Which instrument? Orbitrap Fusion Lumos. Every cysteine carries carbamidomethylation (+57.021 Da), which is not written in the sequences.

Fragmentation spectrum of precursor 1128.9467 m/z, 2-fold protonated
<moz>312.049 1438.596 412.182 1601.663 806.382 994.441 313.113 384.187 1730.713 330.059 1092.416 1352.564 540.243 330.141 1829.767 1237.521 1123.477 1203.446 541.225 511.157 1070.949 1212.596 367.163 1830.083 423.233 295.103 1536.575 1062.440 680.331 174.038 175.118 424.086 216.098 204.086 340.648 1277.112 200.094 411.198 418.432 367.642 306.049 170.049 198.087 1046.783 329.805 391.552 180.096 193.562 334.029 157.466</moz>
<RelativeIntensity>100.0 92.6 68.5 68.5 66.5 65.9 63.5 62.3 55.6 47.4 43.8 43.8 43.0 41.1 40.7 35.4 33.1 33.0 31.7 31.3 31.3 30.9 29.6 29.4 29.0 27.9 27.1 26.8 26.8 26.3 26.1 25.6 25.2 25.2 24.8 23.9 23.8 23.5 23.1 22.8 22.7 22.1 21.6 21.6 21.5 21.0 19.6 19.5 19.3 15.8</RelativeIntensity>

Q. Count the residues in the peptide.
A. Length: 19 residues.

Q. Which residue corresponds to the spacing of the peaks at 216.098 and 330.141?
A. That is a gap of 114.043, so it matches asparagine (N) (residue mass 114.043).

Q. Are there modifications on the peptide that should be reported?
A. Yes, modified as follows: phosphorylation on S14.

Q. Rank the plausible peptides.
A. QSNVEYSNNEGMGS(ph)QETFR
Assignment confidence: 98%

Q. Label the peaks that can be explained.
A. 175.118 [y1], 423.233 [y3], 680.331 [y5], 1092.416 [y9], 1536.575 [y13], 216.098 [b2], 330.141 [b3], 806.382 [y7-H3PO4], 994.441 [y9-H3PO4], 1123.477 [y10-H3PO4], 1203.446 [y10-H2O], 1237.521 [y11-H3PO4], 1438.596 [y13-H3PO4], 1601.663 [y14-H3PO4], 1730.713 [y15-H3PO4], 1829.767 [y16-H3PO4], 198.087 [b2-H2O], 313.113 [b3-NH3], 411.198 [b4-H2O], 412.182 [b4-NH3], 540.243 [b5-H2O], 541.225 [b5-NH3]